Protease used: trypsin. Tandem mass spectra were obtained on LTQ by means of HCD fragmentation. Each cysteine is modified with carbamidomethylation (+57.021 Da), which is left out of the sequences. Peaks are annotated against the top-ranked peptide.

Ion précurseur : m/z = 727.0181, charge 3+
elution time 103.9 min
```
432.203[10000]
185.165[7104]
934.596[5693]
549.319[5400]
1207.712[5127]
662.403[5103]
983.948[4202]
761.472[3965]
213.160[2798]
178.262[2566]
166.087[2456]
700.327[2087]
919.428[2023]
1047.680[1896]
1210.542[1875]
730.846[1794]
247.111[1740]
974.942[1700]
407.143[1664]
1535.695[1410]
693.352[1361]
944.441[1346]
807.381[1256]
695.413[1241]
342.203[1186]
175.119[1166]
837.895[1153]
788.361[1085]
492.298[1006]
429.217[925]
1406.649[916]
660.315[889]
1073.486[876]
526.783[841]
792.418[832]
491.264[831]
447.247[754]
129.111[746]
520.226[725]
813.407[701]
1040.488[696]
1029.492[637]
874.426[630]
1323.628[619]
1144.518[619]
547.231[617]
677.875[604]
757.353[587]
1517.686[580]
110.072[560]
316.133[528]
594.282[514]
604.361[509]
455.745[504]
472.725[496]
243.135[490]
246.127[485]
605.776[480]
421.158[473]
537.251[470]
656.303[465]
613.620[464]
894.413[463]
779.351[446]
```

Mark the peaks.
175.119 -> y(1), 432.203 -> y(3), 547.231 -> y(4), 660.315 -> y(5), 807.381 -> y(6), 944.441 -> y(7), 472.725 -> y(7)++, 1073.486 -> y(8), 537.251 -> y(8)++, 1210.542 -> y(9), 605.776 -> y(9)++, 1323.628 -> y(10), 730.846 -> y(11)++, 788.361 -> y(12)++, 837.895 -> y(13)++, 919.428 -> y(14)++, 983.948 -> y(15)++, 656.303 -> y(15)+++, 1040.488 -> y(16)++, 213.160 -> b(2), 342.203 -> b(3), 874.426 -> b(14)++, 779.351 -> y(12)-H2O++, 974.942 -> y(15)-H2O++, 185.165 -> a(2), 243.135 -> int. IE, 110.072 -> immonium H

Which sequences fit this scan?
VIEYVDHLHEHFLDPCR (99%)